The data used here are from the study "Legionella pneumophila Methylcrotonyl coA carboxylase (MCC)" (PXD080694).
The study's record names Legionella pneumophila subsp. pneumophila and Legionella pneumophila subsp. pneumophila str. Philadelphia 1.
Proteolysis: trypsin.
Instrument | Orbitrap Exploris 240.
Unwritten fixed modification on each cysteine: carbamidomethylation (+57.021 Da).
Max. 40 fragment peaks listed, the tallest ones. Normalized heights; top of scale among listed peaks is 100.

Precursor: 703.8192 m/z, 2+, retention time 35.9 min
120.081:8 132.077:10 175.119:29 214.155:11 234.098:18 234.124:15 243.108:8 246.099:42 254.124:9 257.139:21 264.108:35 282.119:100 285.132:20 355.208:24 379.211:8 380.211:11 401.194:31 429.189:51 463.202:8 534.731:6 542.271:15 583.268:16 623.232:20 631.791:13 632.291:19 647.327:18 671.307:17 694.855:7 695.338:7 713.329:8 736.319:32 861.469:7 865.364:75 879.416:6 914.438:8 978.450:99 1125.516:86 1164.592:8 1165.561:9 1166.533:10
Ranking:
1. GSHFIELCCQR	near certain
Precursor mass error: +0.5 ppm | Intensity explained: 73% | Source protein: Propionyl CoA carboxylase beta subunit (lpg1827, Q5ZUH1) | Residues: 356-366 | Order not shown by the fragments: G1-S2, C9-Q10
Explained peaks: 282.12: b3; 978.45: y7; 1125.52: y8; 865.36: y6; 429.19: b4; 264.11: b3-H2O; 736.32: y5; 401.19: a4; 175.12: y1; 257.14: internal HF-CO; 285.13: internal HF; 623.23: y4; 632.29: y9^2 isotope; 671.31: b6; 542.27: b5; 631.79: y9^2; 254.12: a3; 120.08: Imm-F; 463.20: y3